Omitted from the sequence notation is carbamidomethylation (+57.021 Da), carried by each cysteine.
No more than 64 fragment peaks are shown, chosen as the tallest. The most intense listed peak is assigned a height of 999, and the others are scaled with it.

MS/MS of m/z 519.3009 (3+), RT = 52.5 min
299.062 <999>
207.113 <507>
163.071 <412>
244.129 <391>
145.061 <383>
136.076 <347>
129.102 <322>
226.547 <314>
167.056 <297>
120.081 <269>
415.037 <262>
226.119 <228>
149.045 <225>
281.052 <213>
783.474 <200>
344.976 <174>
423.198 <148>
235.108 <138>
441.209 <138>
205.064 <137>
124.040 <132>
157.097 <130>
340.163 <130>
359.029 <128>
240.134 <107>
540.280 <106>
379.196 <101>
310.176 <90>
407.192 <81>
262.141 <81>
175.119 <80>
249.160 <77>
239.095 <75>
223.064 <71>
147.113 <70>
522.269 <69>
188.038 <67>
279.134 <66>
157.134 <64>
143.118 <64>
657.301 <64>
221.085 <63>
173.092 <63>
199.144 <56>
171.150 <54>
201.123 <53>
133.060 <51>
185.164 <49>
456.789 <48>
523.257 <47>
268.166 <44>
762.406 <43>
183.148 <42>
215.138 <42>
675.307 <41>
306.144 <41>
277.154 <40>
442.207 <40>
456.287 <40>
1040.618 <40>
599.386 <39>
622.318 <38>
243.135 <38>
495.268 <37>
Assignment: GM[+15.9949]VVIEKPSPLTLR 90%
Mods: oxidation on M2 | Chemical formula: C69H122N18O20S | Theoretical neutral mass: 1554.8803 Da | Precursor error: +0.3 ppm | Share of listed intensity explained: 7% | From protein: Heat-inducible transcription repressor HrcA (hrcA, A0ABX5QSJ2) | Protein positions: 124-137 | Observed mass: 1554.881 Da
Fragment matches:
* 783.47 = y7
* 205.06 = b2
* 240.13 = b3-CH4SO
* 175.12 = y1
* 456.29 = y8++
* 1040.62 = y9
* 599.39 = y5

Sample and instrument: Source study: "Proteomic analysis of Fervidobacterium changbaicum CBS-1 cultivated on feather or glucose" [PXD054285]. Sample source (organism): Fervidobacterium changbaicum. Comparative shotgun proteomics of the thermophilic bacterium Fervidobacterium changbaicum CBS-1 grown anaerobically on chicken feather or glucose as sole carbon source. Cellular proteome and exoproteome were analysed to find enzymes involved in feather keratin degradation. Digestion enzyme: trypsin. MS/MS acquired on Orbitrap Exploris 480.